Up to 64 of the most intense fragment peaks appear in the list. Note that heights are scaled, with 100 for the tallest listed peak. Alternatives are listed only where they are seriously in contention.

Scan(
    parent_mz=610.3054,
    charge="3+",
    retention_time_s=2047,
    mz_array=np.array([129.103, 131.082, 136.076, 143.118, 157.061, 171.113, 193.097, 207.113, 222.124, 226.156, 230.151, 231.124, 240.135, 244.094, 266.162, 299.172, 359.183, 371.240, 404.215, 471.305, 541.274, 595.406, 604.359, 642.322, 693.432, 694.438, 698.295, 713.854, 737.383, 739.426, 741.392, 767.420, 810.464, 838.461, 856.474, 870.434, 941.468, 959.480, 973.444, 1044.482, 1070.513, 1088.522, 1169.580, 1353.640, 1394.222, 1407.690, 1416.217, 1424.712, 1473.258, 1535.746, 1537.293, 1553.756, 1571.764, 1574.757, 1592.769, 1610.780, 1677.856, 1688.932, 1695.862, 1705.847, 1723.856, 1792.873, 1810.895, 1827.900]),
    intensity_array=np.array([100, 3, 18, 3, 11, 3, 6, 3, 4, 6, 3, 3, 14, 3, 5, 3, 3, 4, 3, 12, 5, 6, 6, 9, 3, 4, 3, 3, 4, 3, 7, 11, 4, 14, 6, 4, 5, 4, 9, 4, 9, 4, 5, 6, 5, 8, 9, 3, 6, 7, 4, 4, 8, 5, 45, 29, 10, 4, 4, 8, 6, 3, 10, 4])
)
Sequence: EKHKVYACEVTHQGLS (almost certain, 99%)
Modifications: none | Elemental formula: C79H125N23O25S | Monoisotopic mass: 1827.8938 Da | Share of listed intensity explained: 51% | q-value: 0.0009 | Measured neutral mass: 1827.894 Da
Ions assigned: y_4 = 404.22 | y_5 = 541.27 | y_6 = 642.32 | y_7 = 741.39 | y_8 = 870.43 | y_9 = 973.44 | y_10 = 1044.48 | y_14 = 1571.76 | b_7 = 856.47 | b_8 = 959.48 | b_9 = 1088.52 | b_13 = 1553.76 | b_14 = 1610.78 | b_15 = 1723.86 | b_2-H2O = 240.14 | b_5-H2O = 604.36 | b_6-H2O = 767.42 | b_7-H2O = 838.46 | b_8-H2O = 941.47 | b_9-H2O = 1070.51 | b_10-H2O = 1169.58 | b_12-H2O = 1407.69 | b_13-H2O = 1535.75 | b_14-H2O = 1592.77 | b_15-H2O = 1705.85 | a_2 = 230.15 | a_15 = 1695.86 | int GL-CO = 143.12 | int GL = 171.11 | int KH = 266.16 | int QGL = 299.17 | imm(Y) = 136.08

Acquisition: Organisms in this study: Homo sapiens and Human immunodeficiency virus 1. HLA class I-peptide complexes immunoprecipitated with W6/32 from infected cells, acid-eluted, RP-HPLC pre-fractionated into odd/even pools; nanoLC C18 60 min gradient, Q Exactive HF-X DDA, HCD. Sample conditions: strain: CD4.221-C*12:02; material: B lymphoblastoid cells; treatment: HIV-1 NL4-3 PolV472A infection; genotype: virus Pol V472A mutant; time: 3 days post infection; extract: HLA class I peptides (W6/32 immunoprecipitation); fraction: even fraction pool. No protease digestion was performed before the peptides were measured.